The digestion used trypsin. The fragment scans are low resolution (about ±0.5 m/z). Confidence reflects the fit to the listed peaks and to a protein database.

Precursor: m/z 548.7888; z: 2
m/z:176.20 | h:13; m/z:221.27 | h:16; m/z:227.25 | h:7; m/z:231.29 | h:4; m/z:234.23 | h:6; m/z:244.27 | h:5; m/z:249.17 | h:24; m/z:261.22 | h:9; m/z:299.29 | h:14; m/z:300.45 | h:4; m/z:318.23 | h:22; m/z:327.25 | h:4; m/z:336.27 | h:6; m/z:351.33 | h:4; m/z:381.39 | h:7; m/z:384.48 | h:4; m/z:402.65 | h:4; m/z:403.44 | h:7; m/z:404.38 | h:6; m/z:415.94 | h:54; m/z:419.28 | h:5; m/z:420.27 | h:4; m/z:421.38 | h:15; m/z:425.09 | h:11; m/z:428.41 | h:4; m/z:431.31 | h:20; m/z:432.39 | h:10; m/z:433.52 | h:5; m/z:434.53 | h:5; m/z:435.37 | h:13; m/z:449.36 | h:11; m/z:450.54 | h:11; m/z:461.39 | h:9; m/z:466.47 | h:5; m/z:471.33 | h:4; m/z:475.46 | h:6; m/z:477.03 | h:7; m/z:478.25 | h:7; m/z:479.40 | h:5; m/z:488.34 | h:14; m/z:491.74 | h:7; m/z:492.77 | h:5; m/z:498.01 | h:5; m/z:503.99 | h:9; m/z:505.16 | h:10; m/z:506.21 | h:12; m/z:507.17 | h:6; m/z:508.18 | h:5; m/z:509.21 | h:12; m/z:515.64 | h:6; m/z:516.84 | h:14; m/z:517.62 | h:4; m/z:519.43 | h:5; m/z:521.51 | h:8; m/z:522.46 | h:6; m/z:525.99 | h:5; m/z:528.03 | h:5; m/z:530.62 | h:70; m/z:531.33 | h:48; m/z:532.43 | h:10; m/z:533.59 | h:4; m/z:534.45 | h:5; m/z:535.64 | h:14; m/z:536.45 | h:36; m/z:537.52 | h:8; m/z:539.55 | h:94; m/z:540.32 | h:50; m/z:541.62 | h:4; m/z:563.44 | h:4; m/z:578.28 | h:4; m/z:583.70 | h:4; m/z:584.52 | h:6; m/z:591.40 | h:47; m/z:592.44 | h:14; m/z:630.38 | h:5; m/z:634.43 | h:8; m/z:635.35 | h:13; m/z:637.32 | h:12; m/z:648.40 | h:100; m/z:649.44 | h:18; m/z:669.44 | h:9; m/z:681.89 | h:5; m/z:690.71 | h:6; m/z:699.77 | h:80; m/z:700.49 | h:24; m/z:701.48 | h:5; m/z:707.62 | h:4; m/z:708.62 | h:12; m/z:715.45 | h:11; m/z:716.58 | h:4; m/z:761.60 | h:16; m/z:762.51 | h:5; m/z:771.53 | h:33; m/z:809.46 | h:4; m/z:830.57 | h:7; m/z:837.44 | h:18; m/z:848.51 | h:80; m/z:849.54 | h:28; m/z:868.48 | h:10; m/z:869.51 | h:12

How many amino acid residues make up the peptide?
10 amino acid residues.

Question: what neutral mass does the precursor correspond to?
Result 1095.563 Da; calc: (m/z − 1.00728) × 2.

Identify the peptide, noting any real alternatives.
FTSLGPLM(ox)SK
ID confidence: 99%

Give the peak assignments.
221.27 is a2 | 234.23 is y2 | 249.17 is b2 | 318.23 is b3-H2O | 336.27 is b3 | 421.38 is a4 | 425.09 is y8²⁺ | 431.31 is b4-H2O | 449.36 is b4 | 488.34 is b5-H2O | 506.21 is b5 | 539.55 is prec-H2O²⁺ | 591.40 is y5 | 592.44 is y5 M+1 | 630.38 is y6-H2O | 648.40 is y6 | 649.44 is y6 M+1 | 761.60 is y7 | 762.51 is y7 M+1 | 830.57 is y8-H2O | 848.51 is y8 | 849.54 is y8 M+1

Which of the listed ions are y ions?
y2, y5, y6, y7 and y8.

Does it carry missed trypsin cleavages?
None were missed.